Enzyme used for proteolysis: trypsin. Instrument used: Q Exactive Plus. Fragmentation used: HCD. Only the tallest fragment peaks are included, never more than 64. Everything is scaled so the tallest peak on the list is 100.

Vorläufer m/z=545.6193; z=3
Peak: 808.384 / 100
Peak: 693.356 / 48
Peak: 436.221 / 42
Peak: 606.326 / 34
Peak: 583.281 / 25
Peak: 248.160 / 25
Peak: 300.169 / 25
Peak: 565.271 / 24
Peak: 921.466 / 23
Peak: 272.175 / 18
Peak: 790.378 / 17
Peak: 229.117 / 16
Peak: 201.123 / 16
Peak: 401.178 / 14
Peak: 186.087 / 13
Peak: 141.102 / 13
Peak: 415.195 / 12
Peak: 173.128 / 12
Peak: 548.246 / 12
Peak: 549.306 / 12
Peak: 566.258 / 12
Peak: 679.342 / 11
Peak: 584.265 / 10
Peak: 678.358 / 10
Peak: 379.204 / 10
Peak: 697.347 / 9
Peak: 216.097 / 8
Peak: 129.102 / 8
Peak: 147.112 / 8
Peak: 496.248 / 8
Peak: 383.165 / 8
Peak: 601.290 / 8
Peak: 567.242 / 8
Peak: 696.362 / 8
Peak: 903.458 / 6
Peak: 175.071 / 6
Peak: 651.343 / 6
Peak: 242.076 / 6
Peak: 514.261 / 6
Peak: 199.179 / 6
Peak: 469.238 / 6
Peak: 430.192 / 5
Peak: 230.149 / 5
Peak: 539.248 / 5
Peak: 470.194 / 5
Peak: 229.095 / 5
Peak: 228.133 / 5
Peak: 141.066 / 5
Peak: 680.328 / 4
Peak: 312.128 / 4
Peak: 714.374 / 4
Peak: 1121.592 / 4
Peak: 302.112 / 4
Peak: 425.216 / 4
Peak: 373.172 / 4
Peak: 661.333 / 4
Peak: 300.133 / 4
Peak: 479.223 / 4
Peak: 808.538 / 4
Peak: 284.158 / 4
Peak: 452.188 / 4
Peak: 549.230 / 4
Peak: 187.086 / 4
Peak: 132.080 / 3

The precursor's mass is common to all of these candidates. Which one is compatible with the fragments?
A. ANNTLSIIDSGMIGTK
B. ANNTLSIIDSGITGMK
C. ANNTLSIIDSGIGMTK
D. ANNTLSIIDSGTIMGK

It's C: ANNTLSIIDSGIGMTK. For the b and y ions, the match counts are 14 for A, 14 for B, 16 for C and 13 for D.

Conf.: 99%
Explained peaks: {"y1": 147.112, "y2": 248.160, "y3": 379.204, "y4": 436.221, "y5": 549.306, "y6": 606.326, "y7": 693.356, "y8": 808.384, "y9": 921.466, "y11": 1121.592, "b2": 186.087, "b3": 300.133, "b4": 401.178, "b5": 514.261, "b6": 601.290, "b7": 714.374, "y1-H2O": 129.102, "y2-H2O": 230.149, "y8-H2O": 790.378, "y9-H2O": 903.458, "b4-H2O": 383.165, "b5-H2O": 496.248, "b6-H2O": 583.281, "b6-NH3": 584.265, "b7-H2O": 696.362, "b7-NH3": 697.347, "int(LS-CO)": 173.128, "int(LS)": 201.123, "int(NT)": 216.097, "int(GIG)": 228.133, "int(NN)": 229.095, "int(ID)": 229.117, "int(IDSG)": 373.172}